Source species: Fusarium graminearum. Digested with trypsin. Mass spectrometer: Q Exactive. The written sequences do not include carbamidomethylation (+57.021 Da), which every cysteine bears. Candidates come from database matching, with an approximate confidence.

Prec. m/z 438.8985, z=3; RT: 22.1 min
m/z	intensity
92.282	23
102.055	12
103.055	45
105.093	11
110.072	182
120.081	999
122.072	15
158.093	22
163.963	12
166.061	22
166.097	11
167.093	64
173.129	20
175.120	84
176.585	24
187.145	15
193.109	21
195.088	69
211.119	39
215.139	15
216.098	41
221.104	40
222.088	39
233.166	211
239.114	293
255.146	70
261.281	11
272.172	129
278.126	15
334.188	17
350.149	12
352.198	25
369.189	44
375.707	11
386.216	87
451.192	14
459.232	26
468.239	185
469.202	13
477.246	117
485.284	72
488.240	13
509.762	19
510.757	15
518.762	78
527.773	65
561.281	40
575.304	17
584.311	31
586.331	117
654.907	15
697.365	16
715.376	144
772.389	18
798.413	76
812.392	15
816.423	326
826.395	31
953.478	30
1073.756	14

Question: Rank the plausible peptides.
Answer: FITHTETVNPR
ID confidence: 99%

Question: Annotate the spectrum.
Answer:
| m/z | ion |
|---|---|
| 102.055 | immonium E |
| 110.072 | immonium H |
| 120.081 | immonium F |
| 158.093 | y1-NH3 |
| 175.120 | y1 |
| 187.145 | internal IT-CO |
| 211.119 | internal TH-CO |
| 215.139 | internal IT |
| 221.104 | internal TH-H2O |
| 233.166 | a2 |
| 239.114 | internal TH |
| 255.146 | y2-NH3 |
| 272.172 | y2 |
| 334.188 | internal ITH-H2O |
| 352.198 | internal ITH |
| 369.189 | y3-NH3 |
| 386.216 | y3 |
| 468.239 | y8-H2O²⁺ |
| 469.202 | internal THTE |
| 477.246 | y8²⁺ |
| 485.284 | y4 |
| 518.762 | y9-H2O²⁺ |
| 527.773 | y9²⁺ |
| 575.304 | y10-H2O²⁺ |
| 584.311 | y10²⁺ |
| 586.331 | y5 |
| 697.365 | y6-H2O |
| 715.376 | y6 |
| 798.413 | y7-H2O |
| 812.392 | b7-H2O |
| 816.423 | y7 |
| 953.478 | y8 |

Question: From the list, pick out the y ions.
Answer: y1, y2, y3, y4, y5, y6, y7, y8, y9 and y10.

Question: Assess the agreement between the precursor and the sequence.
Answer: Expected m/z 438.8982; deviation +0.7 ppm.

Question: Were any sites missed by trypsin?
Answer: Count: 0.

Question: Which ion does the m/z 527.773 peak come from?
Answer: m/z 527.773, ion y9²⁺, the last 9 residues (THTETVNPR), charge 2+.